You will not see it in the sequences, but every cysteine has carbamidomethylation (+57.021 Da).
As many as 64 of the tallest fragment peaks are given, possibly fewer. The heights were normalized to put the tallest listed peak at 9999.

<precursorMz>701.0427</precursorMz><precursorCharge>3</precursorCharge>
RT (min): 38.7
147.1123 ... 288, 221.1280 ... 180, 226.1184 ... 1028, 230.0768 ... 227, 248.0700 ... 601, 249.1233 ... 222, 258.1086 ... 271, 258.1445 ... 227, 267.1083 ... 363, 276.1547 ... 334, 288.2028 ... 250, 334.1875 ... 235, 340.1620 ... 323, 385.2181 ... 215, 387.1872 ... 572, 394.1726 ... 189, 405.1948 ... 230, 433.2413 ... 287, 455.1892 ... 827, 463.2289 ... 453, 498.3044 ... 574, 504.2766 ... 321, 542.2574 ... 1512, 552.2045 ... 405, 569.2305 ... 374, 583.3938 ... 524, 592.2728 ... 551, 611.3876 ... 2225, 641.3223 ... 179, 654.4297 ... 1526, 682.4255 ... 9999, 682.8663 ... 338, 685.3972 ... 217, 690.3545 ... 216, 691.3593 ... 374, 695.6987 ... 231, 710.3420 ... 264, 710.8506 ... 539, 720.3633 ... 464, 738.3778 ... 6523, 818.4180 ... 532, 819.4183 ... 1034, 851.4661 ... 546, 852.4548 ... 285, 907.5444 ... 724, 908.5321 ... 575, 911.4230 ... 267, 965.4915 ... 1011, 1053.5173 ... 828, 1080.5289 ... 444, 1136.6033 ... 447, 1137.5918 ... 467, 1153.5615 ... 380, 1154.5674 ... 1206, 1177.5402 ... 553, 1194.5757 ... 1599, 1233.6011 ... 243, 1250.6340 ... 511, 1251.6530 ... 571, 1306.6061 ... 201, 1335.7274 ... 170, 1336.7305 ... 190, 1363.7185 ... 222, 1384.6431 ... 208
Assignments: 147.1123 y1 +K | 276.1547 y2 +E | 405.1948 y3 +E | 542.2574 y4 +H | 641.3223 y5 +V | 738.3778 y6 +P | 851.4661 y7 +L | 965.4915 y8 +N | 1080.5289 y9 +D | 1194.5757 y10 +N | 710.3420 y12²⁺ +PQ | 385.2181 b3 +IRD | 498.3044 b4 +L | 611.3876 b5 +L | 682.4255 b6 +A | 907.5444 b8 +PQ | 1136.6033 b10 +ND | 1250.6340 b11 +N | 1363.7185 b12 +L | 258.1445 y2-H2O | 387.1872 y3-H2O | 720.3633 y6-H2O | 1177.5402 y10-NH3 | 1233.6011 b11-NH3 | 583.3938 a5 | 654.4297 a6 | 1335.7274 a12 | 226.1184 PQ internal | 230.0768 ND internal | 267.1083 HE internal | 334.1875 PVH internal | 340.1620 PQN internal | 455.1892 PQND internal | 463.2289 PVHE internal | 569.2305 PQNDN internal | 592.2728 PVHEE internal | 1336.7305 a12 isotope
Possible peptides:
1. IRDLLAPQNDNLPVHEEK: 0.99
PTMs: none
Monoisotopic mass: 2100.0964 Da
Precursor error: +4.7 ppm
Explained intensity: 77%
Bond coverage: 14 of 17
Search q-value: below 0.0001
Source protein: Kinesin-like protein (SMACR_04781, A0A8S9A8R2)
Residues: 143-160
Precursor neutral mass: 2100.106 Da
Order taken from the database: I1-D3, P7-Q8

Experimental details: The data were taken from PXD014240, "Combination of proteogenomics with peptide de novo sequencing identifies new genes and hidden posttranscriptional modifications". Sample organism: Sordaria macrospora. Sample details: strain: R19027 (wild type); genotype: wild type; genome: PRJNA391581; material: mycelium; time: 7 days; medium: BMM liquid medium; method: trypsin digestion, pH 8. The digesting enzyme was trypsin.